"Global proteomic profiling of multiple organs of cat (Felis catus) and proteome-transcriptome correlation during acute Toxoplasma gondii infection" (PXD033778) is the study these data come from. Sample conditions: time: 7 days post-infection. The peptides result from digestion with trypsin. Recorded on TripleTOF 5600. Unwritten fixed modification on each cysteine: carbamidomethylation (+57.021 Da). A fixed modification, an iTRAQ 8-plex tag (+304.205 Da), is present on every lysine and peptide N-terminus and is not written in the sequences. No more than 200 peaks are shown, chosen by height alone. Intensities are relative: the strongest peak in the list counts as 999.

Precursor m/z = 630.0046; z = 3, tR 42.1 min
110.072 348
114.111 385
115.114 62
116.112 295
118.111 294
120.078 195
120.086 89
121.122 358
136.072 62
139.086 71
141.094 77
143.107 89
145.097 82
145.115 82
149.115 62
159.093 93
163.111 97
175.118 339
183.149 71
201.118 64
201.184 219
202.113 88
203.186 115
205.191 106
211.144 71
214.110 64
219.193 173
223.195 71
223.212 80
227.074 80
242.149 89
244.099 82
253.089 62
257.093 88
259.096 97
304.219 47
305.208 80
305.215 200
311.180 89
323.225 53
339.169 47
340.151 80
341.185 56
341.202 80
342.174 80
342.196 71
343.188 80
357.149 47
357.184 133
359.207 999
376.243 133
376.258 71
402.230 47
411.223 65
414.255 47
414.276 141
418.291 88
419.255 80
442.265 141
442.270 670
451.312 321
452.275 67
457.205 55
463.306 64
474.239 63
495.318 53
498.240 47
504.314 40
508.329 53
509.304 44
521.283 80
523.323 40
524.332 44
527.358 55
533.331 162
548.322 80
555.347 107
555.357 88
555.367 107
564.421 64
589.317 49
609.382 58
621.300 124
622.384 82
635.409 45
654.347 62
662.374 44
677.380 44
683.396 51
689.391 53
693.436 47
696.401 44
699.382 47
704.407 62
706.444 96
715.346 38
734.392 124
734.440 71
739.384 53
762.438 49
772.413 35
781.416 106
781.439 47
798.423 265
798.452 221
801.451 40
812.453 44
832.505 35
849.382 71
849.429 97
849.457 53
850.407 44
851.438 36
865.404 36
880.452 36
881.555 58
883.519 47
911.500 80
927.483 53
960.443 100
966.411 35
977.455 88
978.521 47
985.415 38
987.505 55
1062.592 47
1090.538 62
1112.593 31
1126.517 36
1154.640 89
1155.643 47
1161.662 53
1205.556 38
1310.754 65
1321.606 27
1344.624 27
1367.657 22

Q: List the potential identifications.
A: HLQDLQDLFDPSR
Confidence in the match: 99%
Runners-up: none

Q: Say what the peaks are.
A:
110.072,imm H
114.111,reporter
115.114,reporter
116.112,reporter
118.111,reporter
121.122,reporter
175.118,y(1)
305.215,cleaved tag
342.174,y(3)-NH3
359.207,y(3)
414.276,a(1)
442.270,b(1)
457.205,y(4)-NH3
474.239,y(4)
527.358,a(2)
555.357,b(2)
621.300,y(5)
699.382,b(9)-NH3²⁺
715.346,y(12)-NH3²⁺
734.392,y(6)
781.416,b(4)-NH3
798.452,b(4)
960.443,y(8)-NH3
977.455,y(8)
1090.538,y(9)

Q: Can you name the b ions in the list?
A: b1, b2 and b4.

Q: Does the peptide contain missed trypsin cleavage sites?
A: Missed cleavages: none.

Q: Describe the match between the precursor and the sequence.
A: We calculate m/z 630.0004, so the error is +6.7 ppm.

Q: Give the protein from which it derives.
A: Rap guanine nucleotide exchange factor 6 (RAPGEF6, A0ABI7YJ59), residues 983 to 995.